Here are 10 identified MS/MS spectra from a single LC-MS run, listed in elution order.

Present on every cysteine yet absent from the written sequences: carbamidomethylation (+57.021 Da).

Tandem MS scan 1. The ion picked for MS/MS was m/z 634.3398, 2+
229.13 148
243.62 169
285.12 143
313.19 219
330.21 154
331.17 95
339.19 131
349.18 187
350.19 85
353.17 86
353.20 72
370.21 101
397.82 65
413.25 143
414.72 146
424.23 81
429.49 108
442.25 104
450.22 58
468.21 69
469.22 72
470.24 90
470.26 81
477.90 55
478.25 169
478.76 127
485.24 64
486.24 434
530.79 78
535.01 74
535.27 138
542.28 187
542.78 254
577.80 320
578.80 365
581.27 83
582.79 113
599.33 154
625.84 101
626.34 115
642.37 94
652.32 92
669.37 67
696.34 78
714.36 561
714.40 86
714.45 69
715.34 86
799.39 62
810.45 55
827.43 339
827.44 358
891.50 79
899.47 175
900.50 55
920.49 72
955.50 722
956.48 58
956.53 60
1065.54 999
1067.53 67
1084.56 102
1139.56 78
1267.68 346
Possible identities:
1. LAQGALDLHSSR (near certain)
Modifications: none
Chemical formula: C53H90N18O18
Monoisotopic mass: 1266.6680 Da
Explained intensity: 53%
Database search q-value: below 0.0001
Protein: Cobalt-precorrin-5B C(1)-methyltransferase (cbiD, Q57CK0)
Organism: Brucella abortus
Fragment matches:
229.13 148 none
243.62 169 none
285.12 143 none
313.19 219 b(3)
330.21 154 none
331.17 95 y(3)-H2O
339.19 131 none
349.18 187 y(3)
350.19 85 none
353.17 86 none
353.20 72 none
370.21 101 b(4)
397.82 65 none
413.25 143 none
414.72 146 none
424.23 81 b(5)-NH3
429.49 108 none
442.25 104 none
450.22 58 none
468.21 69 none
469.22 72 y(4)-NH3
470.24 90 none
470.26 81 none
477.90 55 none
478.25 169 y(9)^2
478.76 127 none
485.24 64 none
486.24 434 y(4)
530.79 78 none
535.01 74 none
535.27 138 none
542.28 187 y(10)^2
542.78 254 none
577.80 320 y(11)^2
578.80 365 none
581.27 83 none
582.79 113 none
599.33 154 y(5)
625.84 101 precursor-NH3^2
626.34 115 precursor-NH3^2+i
642.37 94 none
652.32 92 none
669.37 67 b(7)
696.34 78 y(6)-H2O
714.36 561 y(6)
714.40 86 none
714.45 69 none
715.34 86 none
799.39 62 none
810.45 55 none
827.43 339 none
827.44 358 y(7)
891.50 79 none
899.47 175 none
900.50 55 none
920.49 72 none
955.50 722 y(9)
956.48 58 none
956.53 60 none
1065.54 999 y(10)-H2O
1067.53 67 none
1084.56 102 none
1139.56 78 none
1267.68 346 precursor

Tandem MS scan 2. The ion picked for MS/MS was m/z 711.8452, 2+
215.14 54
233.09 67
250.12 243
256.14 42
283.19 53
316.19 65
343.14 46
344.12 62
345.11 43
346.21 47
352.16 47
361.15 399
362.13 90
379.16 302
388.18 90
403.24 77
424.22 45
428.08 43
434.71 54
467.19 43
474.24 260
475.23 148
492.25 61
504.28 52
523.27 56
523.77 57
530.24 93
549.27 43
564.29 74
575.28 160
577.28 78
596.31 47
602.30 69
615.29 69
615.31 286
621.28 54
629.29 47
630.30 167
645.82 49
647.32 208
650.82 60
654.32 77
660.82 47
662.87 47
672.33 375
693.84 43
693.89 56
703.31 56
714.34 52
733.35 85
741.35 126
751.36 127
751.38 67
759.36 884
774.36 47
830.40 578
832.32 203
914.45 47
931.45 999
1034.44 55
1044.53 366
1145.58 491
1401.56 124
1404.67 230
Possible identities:
1. NYTITASGPDGAAGK (near certain)
Modifications: none
Chemical formula: C60H95N17O23
Monoisotopic mass: 1421.6787 Da
Explained intensity: 68%
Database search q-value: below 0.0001
Protein: Choloylglycine hydrolase family protein (BruAb1_1463, Q57C43)
Organism: Brucella abortus
Fragment matches:
215.14 54 int(TI)
233.09 67 none
250.12 243 a(2)
256.14 42 none
283.19 53 none
316.19 65 int(TIT)
343.14 46 none
344.12 62 none
345.11 43 none
346.21 47 y(4)
352.16 47 none
361.15 399 b(3)-H2O
362.13 90 b(3)-NH3
379.16 302 b(3)
388.18 90 none
403.24 77 y(5)
424.22 45 none
428.08 43 none
434.71 54 none
467.19 43 none
474.24 260 b(4)-H2O
475.23 148 none
492.25 61 b(4)
504.28 52 none
523.27 56 none
523.77 57 none
530.24 93 none
549.27 43 none
564.29 74 y(13)-H2O^2
575.28 160 b(5)-H2O
577.28 78 none
596.31 47 none
602.30 69 none
615.29 69 none
615.31 286 y(7)
621.28 54 none
629.29 47 none
630.30 167 none
645.82 49 y(14)-H2O^2
647.32 208 none
650.82 60 none
654.32 77 y(8)-H2O
660.82 47 none
662.87 47 none
672.33 375 y(8)
693.84 43 none
693.89 56 none
703.31 56 none
714.34 52 none
733.35 85 b(7)-H2O
741.35 126 y(9)-H2O
751.36 127 b(7)
751.38 67 none
759.36 884 y(9)
774.36 47 none
830.40 578 y(10)
832.32 203 none
914.45 47 none
931.45 999 y(11)
1034.44 55 none
1044.53 366 y(12)
1145.58 491 y(13)
1401.56 124 none
1404.67 230 none

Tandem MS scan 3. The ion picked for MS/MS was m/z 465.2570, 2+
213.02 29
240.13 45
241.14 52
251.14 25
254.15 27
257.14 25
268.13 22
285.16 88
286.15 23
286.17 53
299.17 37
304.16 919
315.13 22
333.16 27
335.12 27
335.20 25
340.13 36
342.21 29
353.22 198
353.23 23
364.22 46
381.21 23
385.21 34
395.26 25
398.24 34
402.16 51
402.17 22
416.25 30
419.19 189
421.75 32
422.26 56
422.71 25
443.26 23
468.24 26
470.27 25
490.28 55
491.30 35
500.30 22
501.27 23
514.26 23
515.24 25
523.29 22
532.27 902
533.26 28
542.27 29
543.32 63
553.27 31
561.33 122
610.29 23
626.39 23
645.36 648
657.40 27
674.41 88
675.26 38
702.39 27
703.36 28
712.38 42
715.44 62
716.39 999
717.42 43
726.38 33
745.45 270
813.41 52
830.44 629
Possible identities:
1. VNALIDER (near certain)
Modifications: none
Chemical formula: C39H68N12O14
Monoisotopic mass: 928.4978 Da
Explained intensity: 69%
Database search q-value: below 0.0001
Protein: Alanine--tRNA ligase (alaS, Q57CU0)
Organism: Brucella abortus
Fragment matches:
213.02 29 none
240.13 45 none
241.14 52 none
251.14 25 none
254.15 27 none
257.14 25 none
268.13 22 b(3)-NH3
285.16 88 b(3)
286.15 23 y(2)-H2O
286.17 53 none
299.17 37 int(NAL)
304.16 919 y(2)
315.13 22 none
333.16 27 none
335.12 27 none
335.20 25 none
340.13 36 none
342.21 29 int(LID)
353.22 198 none
353.23 23 none
364.22 46 none
381.21 23 b(4)-NH3
385.21 34 none
395.26 25 none
398.24 34 b(4)
402.16 51 y(3)-NH3
402.17 22 none
416.25 30 none
419.19 189 y(3)
421.75 32 none
422.26 56 none
422.71 25 none
443.26 23 none
468.24 26 none
470.27 25 none
490.28 55 none
491.30 35 none
500.30 22 none
501.27 23 none
514.26 23 y(4)-H2O
515.24 25 y(4)-NH3
523.29 22 none
532.27 902 y(4)
533.26 28 none
542.27 29 none
543.32 63 none
553.27 31 none
561.33 122 none
610.29 23 none
626.39 23 none
645.36 648 y(5)
657.40 27 none
674.41 88 none
675.26 38 none
702.39 27 none
703.36 28 none
712.38 42 none
715.44 62 none
716.39 999 y(6)
717.42 43 none
726.38 33 none
745.45 270 none
813.41 52 y(7)-NH3
830.44 629 y(7)

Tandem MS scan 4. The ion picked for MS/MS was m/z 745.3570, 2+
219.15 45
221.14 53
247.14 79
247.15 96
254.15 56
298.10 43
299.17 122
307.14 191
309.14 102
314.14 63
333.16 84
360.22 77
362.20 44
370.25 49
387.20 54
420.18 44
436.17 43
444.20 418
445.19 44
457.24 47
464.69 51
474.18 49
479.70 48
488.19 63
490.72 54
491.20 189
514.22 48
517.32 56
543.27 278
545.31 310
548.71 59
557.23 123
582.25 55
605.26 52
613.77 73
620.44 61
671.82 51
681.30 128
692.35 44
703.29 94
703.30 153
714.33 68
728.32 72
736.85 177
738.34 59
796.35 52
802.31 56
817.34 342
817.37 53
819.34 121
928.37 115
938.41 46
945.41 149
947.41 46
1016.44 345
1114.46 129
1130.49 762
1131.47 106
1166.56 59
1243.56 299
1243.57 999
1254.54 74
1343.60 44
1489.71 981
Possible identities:
1. FVINAQNCVHCK (near certain)
Modifications: only the fixed ones
Chemical formula: C63H100N20O18S2
Monoisotopic mass: 1488.6966 Da
Explained intensity: 69%
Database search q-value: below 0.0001
Protein: Electron transfer flavoprotein-ubiquinone oxidoreductase (BruAb1_0640, Q57EB9)
Organism: Brucella abortus
Fragment matches:
219.15 45 a(2)
221.14 53 none
247.14 79 none
247.15 96 b(2)
254.15 56 none
298.10 43 int(HC)
299.17 122 int(INA)
307.14 191 y(2)
309.14 102 none
314.14 63 int(NAQ)
333.16 84 none
360.22 77 b(3)
362.20 44 none
370.25 49 none
387.20 54 none
420.18 44 none
436.17 43 none
444.20 418 y(3)
445.19 44 none
457.24 47 b(4)-NH3
464.69 51 y(7)-NH3^2
474.18 49 int(AQNC)
479.70 48 none
488.19 63 none
490.72 54 none
491.20 189 none
514.22 48 none
517.32 56 none
543.27 278 y(4)
545.31 310 b(5)
548.71 59 none
557.23 123 y(9)-NH3^2
582.25 55 none
605.26 52 none
613.77 73 y(10)-NH3^2
620.44 61 none
671.82 51 y(11)^2
681.30 128 none
692.35 44 none
703.29 94 none
703.30 153 y(5)
714.33 68 none
728.32 72 none
736.85 177 precursor-NH3^2
738.34 59 none
796.35 52 none
802.31 56 none
817.34 342 y(6)
817.37 53 none
819.34 121 none
928.37 115 y(7)-NH3
938.41 46 none
945.41 149 y(7)
947.41 46 none
1016.44 345 y(8)
1114.46 129 none
1130.49 762 y(9)
1131.47 106 none
1166.56 59 b(10)-NH3
1243.56 299 none
1243.57 999 y(10)
1254.54 74 none
1343.60 44 b(11)
1489.71 981 precursor

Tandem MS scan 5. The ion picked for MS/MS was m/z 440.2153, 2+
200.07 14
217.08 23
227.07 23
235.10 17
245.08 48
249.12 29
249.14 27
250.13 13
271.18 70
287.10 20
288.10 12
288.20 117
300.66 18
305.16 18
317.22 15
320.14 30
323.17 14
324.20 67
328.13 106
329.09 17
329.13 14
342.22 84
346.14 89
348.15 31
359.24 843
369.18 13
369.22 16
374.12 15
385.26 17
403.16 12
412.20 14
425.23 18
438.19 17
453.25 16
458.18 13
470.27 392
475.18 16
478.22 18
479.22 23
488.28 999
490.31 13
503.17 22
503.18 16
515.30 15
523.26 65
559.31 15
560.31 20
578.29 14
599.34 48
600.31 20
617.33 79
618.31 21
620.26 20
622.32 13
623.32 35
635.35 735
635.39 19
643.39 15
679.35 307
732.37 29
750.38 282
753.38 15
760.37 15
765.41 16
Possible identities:
1. EDFEALR (near certain)
Modifications: none
Chemical formula: C38H58N10O14
Monoisotopic mass: 878.4134 Da
Explained intensity: 69%
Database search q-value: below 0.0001
Protein: Accessory factor UbiK family protein (BruAb1_1516, Q57BZ0)
Organism: Brucella abortus
Fragment matches:
200.07 14 none
217.08 23 a(2)
227.07 23 b(2)-H2O
235.10 17 none
245.08 48 b(2)
249.12 29 none
249.14 27 none
250.13 13 none
271.18 70 y(2)-NH3
287.10 20 none
288.10 12 none
288.20 117 y(2)
300.66 18 none
305.16 18 none
317.22 15 none
320.14 30 none
323.17 14 none
324.20 67 none
328.13 106 none
329.09 17 none
329.13 14 none
342.22 84 none
346.14 89 none
348.15 31 int(FEA)
359.24 843 y(3)
369.18 13 none
369.22 16 none
374.12 15 none
385.26 17 none
403.16 12 none
412.20 14 none
425.23 18 none
438.19 17 none
453.25 16 none
458.18 13 none
470.27 392 y(4)-H2O
475.18 16 none
478.22 18 none
479.22 23 none
488.28 999 y(4)
490.31 13 none
503.17 22 none
503.18 16 b(4)-H2O
515.30 15 none
523.26 65 none
559.31 15 none
560.31 20 none
578.29 14 none
599.34 48 none
600.31 20 none
617.33 79 none
618.31 21 none
620.26 20 none
622.32 13 none
623.32 35 none
635.35 735 y(5)
635.39 19 none
643.39 15 none
679.35 307 none
732.37 29 y(6)-H2O
750.38 282 y(6)
753.38 15 none
760.37 15 none
765.41 16 none

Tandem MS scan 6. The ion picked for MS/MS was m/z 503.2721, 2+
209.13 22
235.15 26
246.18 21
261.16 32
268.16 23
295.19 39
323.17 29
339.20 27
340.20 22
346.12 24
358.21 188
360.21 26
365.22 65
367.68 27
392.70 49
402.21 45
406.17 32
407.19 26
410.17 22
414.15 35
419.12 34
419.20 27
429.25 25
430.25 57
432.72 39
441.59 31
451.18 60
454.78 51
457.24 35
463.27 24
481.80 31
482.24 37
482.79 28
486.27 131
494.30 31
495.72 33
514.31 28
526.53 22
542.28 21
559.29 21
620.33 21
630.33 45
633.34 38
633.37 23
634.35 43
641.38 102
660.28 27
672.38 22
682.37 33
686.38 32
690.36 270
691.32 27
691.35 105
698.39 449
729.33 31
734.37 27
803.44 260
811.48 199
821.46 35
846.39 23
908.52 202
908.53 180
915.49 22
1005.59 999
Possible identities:
1. TTIGFGAPNK (near certain)
Modifications: none
Chemical formula: C45H72N12O14
Monoisotopic mass: 1004.5291 Da
Explained intensity: 22%
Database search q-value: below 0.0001
Protein: Transketolase (tkt, Q57BF3)
Organism: Brucella abortus
Fragment matches:
209.13 22 none
235.15 26 none
246.18 21 none
261.16 32 y(2)
268.16 23 none
295.19 39 none
323.17 29 none
339.20 27 none
340.20 22 y(3)-H2O
346.12 24 none
358.21 188 y(3)
360.21 26 none
365.22 65 none
367.68 27 none
392.70 49 none
402.21 45 none
406.17 32 none
407.19 26 none
410.17 22 none
414.15 35 none
419.12 34 none
419.20 27 none
429.25 25 y(4)
430.25 57 none
432.72 39 none
441.59 31 none
451.18 60 none
454.78 51 none
457.24 35 none
463.27 24 none
481.80 31 none
482.24 37 none
482.79 28 none
486.27 131 y(5)
494.30 31 none
495.72 33 none
514.31 28 none
526.53 22 none
542.28 21 none
559.29 21 b(6)-H2O
620.33 21 none
630.33 45 b(7)-H2O
633.34 38 y(6)
633.37 23 none
634.35 43 none
641.38 102 none
660.28 27 none
672.38 22 none
682.37 33 none
686.38 32 none
690.36 270 y(7)
691.32 27 none
691.35 105 none
698.39 449 none
729.33 31 none
734.37 27 none
803.44 260 y(8)
811.48 199 none
821.46 35 none
846.39 23 none
908.52 202 none
908.53 180 none
915.49 22 none
1005.59 999 none

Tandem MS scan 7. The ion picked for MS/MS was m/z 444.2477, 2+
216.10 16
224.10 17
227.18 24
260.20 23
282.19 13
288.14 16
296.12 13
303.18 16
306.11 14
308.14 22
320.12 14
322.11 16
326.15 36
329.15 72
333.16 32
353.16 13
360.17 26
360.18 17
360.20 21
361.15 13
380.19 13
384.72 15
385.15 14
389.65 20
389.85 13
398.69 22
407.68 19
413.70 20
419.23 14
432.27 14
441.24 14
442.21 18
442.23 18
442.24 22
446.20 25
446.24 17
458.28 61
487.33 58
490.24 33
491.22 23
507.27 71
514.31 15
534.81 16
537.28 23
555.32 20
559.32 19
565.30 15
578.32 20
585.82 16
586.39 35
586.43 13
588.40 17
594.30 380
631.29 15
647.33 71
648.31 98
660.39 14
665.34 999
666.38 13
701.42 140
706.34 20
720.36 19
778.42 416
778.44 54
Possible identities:
1. DADVNLIK (very likely)
Modifications: none
Chemical formula: C38H66N10O14
Monoisotopic mass: 886.4760 Da
Explained intensity: 8%
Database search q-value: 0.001
Protein: Ketol-acid reductoisomerase (NADP(+)) (ilvC, Q57CC7)
Organism: Brucella abortus
Fragment matches:
216.10 16 none
224.10 17 none
227.18 24 none
260.20 23 y(2)
282.19 13 none
288.14 16 none
296.12 13 none
303.18 16 none
306.11 14 none
308.14 22 none
320.12 14 none
322.11 16 none
326.15 36 none
329.15 72 none
333.16 32 none
353.16 13 none
360.17 26 none
360.18 17 none
360.20 21 none
361.15 13 none
380.19 13 none
384.72 15 none
385.15 14 none
389.65 20 none
389.85 13 none
398.69 22 none
407.68 19 none
413.70 20 none
419.23 14 none
432.27 14 none
441.24 14 none
442.21 18 none
442.23 18 none
442.24 22 none
446.20 25 none
446.24 17 none
458.28 61 none
487.33 58 y(4)
490.24 33 none
491.22 23 none
507.27 71 none
514.31 15 none
534.81 16 none
537.28 23 none
555.32 20 none
559.32 19 none
565.30 15 none
578.32 20 none
585.82 16 none
586.39 35 y(5)
586.43 13 none
588.40 17 none
594.30 380 none
631.29 15 none
647.33 71 none
648.31 98 none
660.39 14 none
665.34 999 none
666.38 13 none
701.42 140 y(6)
706.34 20 none
720.36 19 none
778.42 416 none
778.44 54 none

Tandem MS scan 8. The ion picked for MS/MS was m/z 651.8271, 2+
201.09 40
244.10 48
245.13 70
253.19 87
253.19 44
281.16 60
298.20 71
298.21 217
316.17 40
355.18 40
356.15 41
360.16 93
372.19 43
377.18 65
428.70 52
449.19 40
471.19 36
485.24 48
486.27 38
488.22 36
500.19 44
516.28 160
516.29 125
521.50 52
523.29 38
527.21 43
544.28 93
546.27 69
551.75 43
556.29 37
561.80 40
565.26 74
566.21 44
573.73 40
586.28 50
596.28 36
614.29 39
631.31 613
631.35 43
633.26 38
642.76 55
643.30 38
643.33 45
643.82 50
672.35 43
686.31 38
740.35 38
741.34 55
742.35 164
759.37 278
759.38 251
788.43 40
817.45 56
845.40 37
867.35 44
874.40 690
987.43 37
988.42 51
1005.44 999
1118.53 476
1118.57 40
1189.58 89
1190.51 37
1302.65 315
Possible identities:
1. LAIMDQDGANVR (near certain)
Modifications: none
Chemical formula: C53H91N17O19S
Monoisotopic mass: 1301.6398 Da
Explained intensity: 66%
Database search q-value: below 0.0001
Protein: Tol-Pal system protein TolB (tolB, Q57BI3)
Organism: Brucella abortus
Fragment matches:
201.09 40 none
244.10 48 int(DQ)
245.13 70 int(IM)
253.19 87 none
253.19 44 none
281.16 60 none
298.20 71 none
298.21 217 b(3)
316.17 40 none
355.18 40 none
356.15 41 none
360.16 93 int(IMD)
372.19 43 none
377.18 65 none
428.70 52 y(8)-H2O^2
449.19 40 none
471.19 36 none
485.24 48 none
486.27 38 none
488.22 36 int(IMDQ)
500.19 44 none
516.28 160 none
516.29 125 y(5)
521.50 52 none
523.29 38 none
527.21 43 none
544.28 93 b(5)
546.27 69 none
551.75 43 none
556.29 37 none
561.80 40 none
565.26 74 none
566.21 44 none
573.73 40 none
586.28 50 y(11)-H2O^2
596.28 36 none
614.29 39 y(6)-NH3
631.31 613 y(6)
631.35 43 none
633.26 38 none
642.76 55 none
643.30 38 none
643.33 45 none
643.82 50 none
672.35 43 b(6)
686.31 38 none
740.35 38 none
741.34 55 none
742.35 164 y(7)-NH3
759.37 278 y(7)
759.38 251 none
788.43 40 none
817.45 56 none
845.40 37 none
867.35 44 none
874.40 690 y(8)
987.43 37 y(9)-H2O
988.42 51 y(9)-NH3
1005.44 999 y(9)
1118.53 476 y(10)
1118.57 40 none
1189.58 89 y(11)
1190.51 37 none
1302.65 315 precursor

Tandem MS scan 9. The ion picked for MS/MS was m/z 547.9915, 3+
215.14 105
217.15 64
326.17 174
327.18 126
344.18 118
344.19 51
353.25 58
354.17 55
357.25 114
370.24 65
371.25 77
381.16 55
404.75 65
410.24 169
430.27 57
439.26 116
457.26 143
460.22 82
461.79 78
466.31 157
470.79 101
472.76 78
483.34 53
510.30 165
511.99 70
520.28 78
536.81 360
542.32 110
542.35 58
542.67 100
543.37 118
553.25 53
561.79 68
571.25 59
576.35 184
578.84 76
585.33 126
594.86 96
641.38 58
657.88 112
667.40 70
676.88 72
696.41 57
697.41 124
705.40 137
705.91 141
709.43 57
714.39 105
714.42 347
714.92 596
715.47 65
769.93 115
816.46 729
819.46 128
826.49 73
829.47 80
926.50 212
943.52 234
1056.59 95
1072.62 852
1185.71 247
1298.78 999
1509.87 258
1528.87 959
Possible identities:
1. LTELLKQPQFSPLK (near certain)
Modifications: none
Chemical formula: C77H128N18O21
Monoisotopic mass: 1640.9501 Da
Explained intensity: 65%
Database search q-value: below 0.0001
Protein: ATP synthase subunit alpha (atpA, Q57B86)
Organism: Brucella abortus
Fragment matches:
215.14 105 b(2)
217.15 64 none
326.17 174 b(3)-H2O
327.18 126 none
344.18 118 b(3)
344.19 51 none
353.25 58 none
354.17 55 none
357.25 114 y(3)
370.24 65 none
371.25 77 none
381.16 55 none
404.75 65 b(7)-H2O^2
410.24 169 none
430.27 57 none
439.26 116 b(4)-H2O
457.26 143 b(4)
460.22 82 int(PQFS)
461.79 78 none
466.31 157 none
470.79 101 none
472.76 78 y(8)^2
483.34 53 none
510.30 165 y(13)^3
511.99 70 none
520.28 78 none
536.81 360 y(9)^2
542.32 110 precursor-NH3^3
542.35 58 none
542.67 100 none
543.37 118 none
553.25 53 none
561.79 68 none
571.25 59 none
576.35 184 none
578.84 76 none
585.33 126 none
594.86 96 none
641.38 58 y(11)-NH3^2
657.88 112 none
667.40 70 none
676.88 72 none
696.41 57 none
697.41 124 none
705.40 137 y(12)-H2O^2
705.91 141 y(12)-NH3^2
709.43 57 none
714.39 105 none
714.42 347 y(12)^2
714.92 596 y(12)^2+i
715.47 65 none
769.93 115 none
816.46 729 y(7)
819.46 128 none
826.49 73 b(7)
829.47 80 none
926.50 212 y(8)-H2O
943.52 234 none
1056.59 95 none
1072.62 852 y(9)
1185.71 247 y(10)
1298.78 999 y(11)
1509.87 258 none
1528.87 959 y(13)

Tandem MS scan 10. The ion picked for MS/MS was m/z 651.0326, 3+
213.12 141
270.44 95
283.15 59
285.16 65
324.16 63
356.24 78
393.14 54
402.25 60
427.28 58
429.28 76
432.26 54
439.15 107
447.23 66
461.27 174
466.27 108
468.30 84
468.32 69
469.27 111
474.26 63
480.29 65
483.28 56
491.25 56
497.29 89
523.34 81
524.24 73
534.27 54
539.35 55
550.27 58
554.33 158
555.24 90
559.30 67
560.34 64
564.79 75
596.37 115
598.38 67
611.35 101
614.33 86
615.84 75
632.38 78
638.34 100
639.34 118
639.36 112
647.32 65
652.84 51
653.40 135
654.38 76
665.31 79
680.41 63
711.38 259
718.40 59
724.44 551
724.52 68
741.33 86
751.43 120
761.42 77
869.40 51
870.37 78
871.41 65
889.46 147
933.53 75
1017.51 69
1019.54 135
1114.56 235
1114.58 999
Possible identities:
1. VQQLLAAIPGAEEAVSQVK (very likely)
Modifications: none
Chemical formula: C86H147N23O28
Monoisotopic mass: 1950.0786 Da
Explained intensity: 35%
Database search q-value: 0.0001
Protein: DUF2267 domain-containing protein (BruAb1_0584, Q57EH2)
Organism: Brucella abortus
Fragment matches:
213.12 141 none
270.44 95 none
283.15 59 none
285.16 65 none
324.16 63 none
356.24 78 none
393.14 54 none
402.25 60 none
427.28 58 none
429.28 76 none
432.26 54 none
439.15 107 none
447.23 66 none
461.27 174 y(4)
466.27 108 none
468.30 84 none
468.32 69 none
469.27 111 b(4)
474.26 63 none
480.29 65 none
483.28 56 none
491.25 56 none
497.29 89 none
523.34 81 none
524.24 73 none
534.27 54 none
539.35 55 none
550.27 58 none
554.33 158 none
555.24 90 int(PGAEEA)
559.30 67 none
560.34 64 y(5)
564.79 75 none
596.37 115 none
598.38 67 none
611.35 101 none
614.33 86 y(12)^2
615.84 75 none
632.38 78 none
638.34 100 none
639.34 118 none
639.36 112 none
647.32 65 none
652.84 51 none
653.40 135 b(6)
654.38 76 none
665.31 79 none
680.41 63 none
711.38 259 none
718.40 59 none
724.44 551 b(7)
724.52 68 none
741.33 86 none
751.43 120 none
761.42 77 none
869.40 51 none
870.37 78 none
871.41 65 none
889.46 147 y(8)
933.53 75 none
1017.51 69 y(10)
1019.54 135 none
1114.56 235 none
1114.58 999 y(11)

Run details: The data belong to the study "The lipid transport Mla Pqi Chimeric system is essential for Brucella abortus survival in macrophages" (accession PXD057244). The sample was taken from Brucella abortus. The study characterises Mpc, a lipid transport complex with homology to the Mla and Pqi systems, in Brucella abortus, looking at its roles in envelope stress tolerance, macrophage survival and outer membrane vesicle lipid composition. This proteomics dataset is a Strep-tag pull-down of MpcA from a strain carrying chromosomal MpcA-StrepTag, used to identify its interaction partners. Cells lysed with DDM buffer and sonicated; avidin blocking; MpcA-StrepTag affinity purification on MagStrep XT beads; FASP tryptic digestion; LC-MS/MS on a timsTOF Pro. Sample conditions: material: cell lysate; extract: Strep-tag affinity pull-down of MpcA (MagStrep XT beads). Proteolysis was carried out with trypsin. Note that the instrument was timsTOF Pro.